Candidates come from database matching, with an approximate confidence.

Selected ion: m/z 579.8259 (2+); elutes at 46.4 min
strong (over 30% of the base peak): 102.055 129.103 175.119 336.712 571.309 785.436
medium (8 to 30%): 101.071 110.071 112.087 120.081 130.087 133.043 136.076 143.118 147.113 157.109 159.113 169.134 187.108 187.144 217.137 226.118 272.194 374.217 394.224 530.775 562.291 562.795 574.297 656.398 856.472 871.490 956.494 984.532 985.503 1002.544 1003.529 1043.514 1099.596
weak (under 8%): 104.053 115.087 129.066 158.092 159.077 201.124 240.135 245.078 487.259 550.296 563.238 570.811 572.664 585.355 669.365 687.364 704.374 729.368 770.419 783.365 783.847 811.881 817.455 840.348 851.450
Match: RMALLAEAQR (high)
PTMs: none; Explained intensity: 38%; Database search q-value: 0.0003; Observed mass: 1157.637 Da
Explained peaks: 101.071: Imm-Q | 102.055: Imm-E | 104.053: Imm-M | 112.087: Imm-R-NH3 | 157.109: y1-H2O | 158.092: y1-NH3 | 175.119: y1 | 374.217: y3 | 571.309: prec-NH3++ | 574.297: y5 | 585.355: b5 | 656.398: b6 | 669.365: y6-H2O | 785.436: b7 | 856.472: b8 | 984.532: b9 | 1002.544: y9

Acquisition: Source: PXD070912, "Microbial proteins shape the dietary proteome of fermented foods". Bead-beating lysis in 5% SDS, S-Trap digestion with trypsin, 1 µg peptides on 75 cm PepMap C18 nanoLC, 140 min gradient, Orbitrap Exploris 480 DDA top-15. Conditions of this sample: material: tempeh; extract: SDS lysate, S-Trap tryptic peptides. The protease used was trypsin. Acquisition details: instrument Orbitrap Exploris 480, fragmentation HCD.